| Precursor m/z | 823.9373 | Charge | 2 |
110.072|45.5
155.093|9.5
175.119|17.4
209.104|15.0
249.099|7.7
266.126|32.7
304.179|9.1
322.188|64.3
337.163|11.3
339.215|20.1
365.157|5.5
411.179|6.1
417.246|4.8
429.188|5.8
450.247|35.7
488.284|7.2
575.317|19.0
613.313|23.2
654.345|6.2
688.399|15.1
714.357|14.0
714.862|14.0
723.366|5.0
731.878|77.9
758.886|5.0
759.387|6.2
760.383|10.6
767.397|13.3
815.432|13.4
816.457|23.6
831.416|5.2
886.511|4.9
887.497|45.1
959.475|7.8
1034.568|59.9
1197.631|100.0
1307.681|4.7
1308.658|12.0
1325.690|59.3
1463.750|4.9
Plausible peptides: {"IAHQYFAQLSALQ[Deamidated]R": "99%"}
Modifications: deamidation on Q13
Chemical formula: C75H115N21O21
Monoisotopic mass: 1645.8576 Da
Share of listed intensity explained: 90%
Taxon: Homo sapiens
Stretches of unproven order: L12-Q13
Fragment matches:
110.072|45.5 = imm(H)
155.093|9.5 = unassigned
175.119|17.4 = y1
209.104|15.0 = internal AH
249.099|7.7 = unassigned
266.126|32.7 = internal HQ
304.179|9.1 = b3-H2O
322.188|64.3 = b3
337.163|11.3 = internal AHQ
339.215|20.1 = unassigned
365.157|5.5 = unassigned
411.179|6.1 = unassigned
417.246|4.8 = y3
429.188|5.8 = internal HQY
450.247|35.7 = b4
488.284|7.2 = y4
575.317|19.0 = y5
613.313|23.2 = b5
654.345|6.2 = y11-H2O(2+)
688.399|15.1 = y6
714.357|14.0 = unassigned
714.862|14.0 = unassigned
723.366|5.0 = y12-NH3(2+)
731.878|77.9 = y12(2+)
758.886|5.0 = y13-NH3(2+)
759.387|6.2 = y13-NH3(2+) M+1
760.383|10.6 = b6
767.397|13.3 = y13(2+)
815.432|13.4 = parent-NH3(2+)
816.457|23.6 = y7
831.416|5.2 = b7
886.511|4.9 = unassigned
887.497|45.1 = y8
959.475|7.8 = b8
1034.568|59.9 = y9
1197.631|100.0 = y10
1307.681|4.7 = y11-H2O
1308.658|12.0 = y11-NH3
1325.690|59.3 = y11
1463.750|4.9 = unassigned

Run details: The sample was obtained from Homo sapiens. Protease for the digest: trypsin. Dissociation method: HCD.